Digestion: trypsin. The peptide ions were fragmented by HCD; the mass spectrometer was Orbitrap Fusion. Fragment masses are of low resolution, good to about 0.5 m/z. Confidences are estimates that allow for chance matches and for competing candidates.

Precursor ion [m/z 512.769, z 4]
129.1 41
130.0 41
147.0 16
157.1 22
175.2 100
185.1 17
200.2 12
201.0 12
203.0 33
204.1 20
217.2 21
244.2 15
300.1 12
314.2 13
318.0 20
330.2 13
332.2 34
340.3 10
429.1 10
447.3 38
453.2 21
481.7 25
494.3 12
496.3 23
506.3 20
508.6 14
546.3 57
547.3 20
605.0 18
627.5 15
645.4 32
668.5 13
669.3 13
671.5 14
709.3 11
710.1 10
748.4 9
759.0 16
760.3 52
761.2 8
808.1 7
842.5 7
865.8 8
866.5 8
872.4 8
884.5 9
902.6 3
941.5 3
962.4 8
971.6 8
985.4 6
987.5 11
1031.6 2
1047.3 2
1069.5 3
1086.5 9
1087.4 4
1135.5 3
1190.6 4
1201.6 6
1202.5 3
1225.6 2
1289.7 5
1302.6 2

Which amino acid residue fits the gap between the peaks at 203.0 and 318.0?
The match is aspartate (D): gap 115.0, residue mass 115.0.

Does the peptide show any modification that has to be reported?
Yes, the peptide has oxidation on W11.

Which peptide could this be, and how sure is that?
{"TTDDVVKVEVW[Oxidation]DVVDKGK": "90%"}

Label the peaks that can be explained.
129.1 (y1-H2O), 130.0 (y1-NH3), 147.0 (y1), 175.2 (a2), 203.0 (b2), 217.2 (b4²⁺), 300.1 (b3-H2O), 314.2 (y3-H2O), 318.0 (b3), 332.2 (y3), 447.3 (y4), 481.7 (y8²⁺), 494.3 (b9²⁺), 506.3 (y13³⁺), 508.6 (precursor-H2O⁴⁺), 546.3 (y5), 547.3 (y5 13C), 645.4 (y6), 709.3 (y12²⁺), 759.0 (y13²⁺), 760.3 (y7), 761.2 (y7 13C), 865.8 (y15²⁺), 962.4 (y8), 987.5 (b9), 1069.5 (b10-NH3), 1086.5 (b10), 1087.4 (b10 13C), 1190.6 (y10), 1289.7 (y11)

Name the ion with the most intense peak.
The ion a2 gives the peak at m/z 175.2; it corresponds to the first 2 residues (TT), charge 1+, minus CO.